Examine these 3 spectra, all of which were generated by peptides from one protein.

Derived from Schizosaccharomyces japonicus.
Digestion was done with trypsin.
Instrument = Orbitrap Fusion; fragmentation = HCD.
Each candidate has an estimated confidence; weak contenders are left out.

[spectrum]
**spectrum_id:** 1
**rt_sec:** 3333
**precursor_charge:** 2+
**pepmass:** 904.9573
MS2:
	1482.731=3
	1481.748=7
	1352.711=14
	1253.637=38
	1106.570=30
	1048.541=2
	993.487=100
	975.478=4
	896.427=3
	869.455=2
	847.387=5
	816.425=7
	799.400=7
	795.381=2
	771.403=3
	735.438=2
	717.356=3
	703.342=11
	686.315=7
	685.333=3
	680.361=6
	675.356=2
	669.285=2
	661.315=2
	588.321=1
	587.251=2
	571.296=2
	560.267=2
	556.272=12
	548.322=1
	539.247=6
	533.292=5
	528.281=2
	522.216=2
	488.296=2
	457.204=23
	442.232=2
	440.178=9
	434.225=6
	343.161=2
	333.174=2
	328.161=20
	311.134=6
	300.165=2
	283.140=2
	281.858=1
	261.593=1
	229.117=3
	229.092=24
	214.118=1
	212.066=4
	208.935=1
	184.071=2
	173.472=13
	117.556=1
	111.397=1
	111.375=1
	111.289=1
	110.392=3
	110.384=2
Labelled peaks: y3 +ADK = 333.174 | y4 +T = 434.225 | y5 +V = 533.292 | y6 +F = 680.361 | y7 +D = 795.381 | y8 +T = 896.427 | y9 +P = 993.487 | y10 +L = 1106.570 | y11 +F = 1253.637 | y12 +V = 1352.711 | y13 +E = 1481.748 | b2 +NN = 229.092 | b3 +V = 328.161 | b4 +E = 457.204 | b5 +V = 556.272 | b6 +F = 703.342 | b7 +L = 816.425 | y9-H2O = 975.478 | b2-NH3 = 212.066 | b3-NH3 = 311.134 | b4-NH3 = 440.178 | b5-NH3 = 539.247 | b6-H2O = 685.333 | b6-NH3 = 686.315 | b7-NH3 = 799.400 | a3 = 300.165 | internal NV = 214.118 | internal VE = 229.117 | internal NVE = 343.161 | internal NVEV = 442.232 | internal PTDFV = 560.267 | internal PTDFVT = 661.315
Possible identities:
1) NNVEVFLPTDFVTADK, probability 0.99

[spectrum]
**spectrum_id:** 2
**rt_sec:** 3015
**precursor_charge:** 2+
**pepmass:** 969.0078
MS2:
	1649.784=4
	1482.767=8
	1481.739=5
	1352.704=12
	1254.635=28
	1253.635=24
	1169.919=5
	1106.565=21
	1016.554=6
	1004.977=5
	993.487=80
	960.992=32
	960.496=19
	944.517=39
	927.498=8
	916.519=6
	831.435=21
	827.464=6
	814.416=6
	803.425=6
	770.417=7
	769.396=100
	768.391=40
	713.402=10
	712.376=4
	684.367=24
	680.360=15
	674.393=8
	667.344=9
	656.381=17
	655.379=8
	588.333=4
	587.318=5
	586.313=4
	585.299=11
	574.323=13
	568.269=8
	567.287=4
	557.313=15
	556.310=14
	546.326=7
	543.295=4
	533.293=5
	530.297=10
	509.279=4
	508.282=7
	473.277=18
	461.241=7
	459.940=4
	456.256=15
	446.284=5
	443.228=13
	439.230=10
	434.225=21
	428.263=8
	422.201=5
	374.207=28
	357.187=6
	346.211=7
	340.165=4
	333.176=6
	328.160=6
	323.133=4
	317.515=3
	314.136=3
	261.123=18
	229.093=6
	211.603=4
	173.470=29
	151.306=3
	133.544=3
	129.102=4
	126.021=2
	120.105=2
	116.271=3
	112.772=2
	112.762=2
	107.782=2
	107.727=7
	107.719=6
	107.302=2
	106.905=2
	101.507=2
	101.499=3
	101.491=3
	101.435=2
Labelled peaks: y3 +ADK = 333.176 | y4 +T = 434.225 | y5 +V = 533.293 | y6 +F = 680.360 | y9 +PTD = 993.487 | y10 +L = 1106.565 | y11 +F = 1253.635 | y12 +V = 1352.704 | y13 +E = 1481.739 | b3 +KNN = 357.187 | b4 +V = 456.256 | b5 +E = 585.299 | b6 +V = 684.367 | b7 +F = 831.435 | b8 +L = 944.517 | y1-H2O = 129.102 | b3-NH3 = 340.165 | b4-NH3 = 439.230 | b5-H2O = 567.287 | b5-NH3 = 568.269 | b6-NH3 = 667.344 | b7-NH3 = 814.416 | b8-NH3 = 927.498 | a4 = 428.263 | a8 = 916.519 | precursor-NH3++ = 960.496 | internal PTD = 314.136 | internal NNV = 328.160 | precursor-NH3++ isotope = 960.992 | y11 isotope = 1254.635
Possible identities:
1) KNNVEVFLPTDFVTADK, probability 0.99

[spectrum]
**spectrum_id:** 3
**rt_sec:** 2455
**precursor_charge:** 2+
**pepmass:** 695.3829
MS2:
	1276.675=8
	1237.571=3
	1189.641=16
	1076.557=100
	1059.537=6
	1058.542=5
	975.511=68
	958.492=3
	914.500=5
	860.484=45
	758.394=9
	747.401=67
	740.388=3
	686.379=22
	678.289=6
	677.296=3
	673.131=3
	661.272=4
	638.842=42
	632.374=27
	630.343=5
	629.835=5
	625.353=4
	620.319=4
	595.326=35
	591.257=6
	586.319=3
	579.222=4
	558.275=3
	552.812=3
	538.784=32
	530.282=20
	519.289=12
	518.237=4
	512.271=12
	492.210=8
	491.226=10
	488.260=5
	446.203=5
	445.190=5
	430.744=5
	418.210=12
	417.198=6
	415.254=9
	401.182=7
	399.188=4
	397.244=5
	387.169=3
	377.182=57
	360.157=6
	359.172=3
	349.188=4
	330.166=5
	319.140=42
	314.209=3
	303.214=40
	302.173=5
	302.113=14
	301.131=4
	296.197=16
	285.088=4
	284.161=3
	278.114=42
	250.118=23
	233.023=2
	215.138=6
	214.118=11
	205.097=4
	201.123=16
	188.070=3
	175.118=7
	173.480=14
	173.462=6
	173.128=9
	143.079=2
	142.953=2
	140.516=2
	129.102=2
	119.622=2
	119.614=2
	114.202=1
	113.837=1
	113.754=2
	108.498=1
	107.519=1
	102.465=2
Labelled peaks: y1 +R = 175.118 | y2 +K = 303.214 | y4 +TD = 519.289 | y5 +L = 632.374 | y6 +D = 747.401 | y7 +I = 860.484 | y7++ = 430.744 | y8 +D = 975.511 | y8++ = 488.260 | y9 +T = 1076.557 | y9++ = 538.784 | y10 +I = 1189.641 | y10++ = 595.326 | y11 +S = 1276.675 | y11++ = 638.842 | b2 +LS = 201.123 | b3 +I = 314.209 | b4 +T = 415.254 | b5 +D = 530.282 | b7 +ID = 758.394 | y8-NH3 = 958.492 | y9-H2O = 1058.542 | y9-NH3 = 1059.537 | y10-H2O++ = 586.319 | y11-H2O++ = 629.835 | b3-H2O = 296.197 | b4-H2O = 397.244 | b5-H2O = 512.271 | b6-H2O = 625.353 | b7-H2O = 740.388 | a2 = 173.128 | precursor-H2O++ = 686.379 | internal IT = 215.138 | internal SIT-H2O = 284.161 | internal SIT = 302.173 | internal ITD = 330.166 | internal SITD = 417.198 | internal TDID = 445.190
Possible identities:
1) LSITDIDLTDKR, probability 0.99

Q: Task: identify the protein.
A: Phosphoglycerate kinase (pgk1, B6K4U7).

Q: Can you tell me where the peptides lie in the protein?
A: LSITDIDLTDKR (7-18), KNNVEVFLPTDFVTADK (272-288), NNVEVFLPTDFVTADK (273-288).

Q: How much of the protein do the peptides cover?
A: They account for 29 of the protein's 415 residues (7%).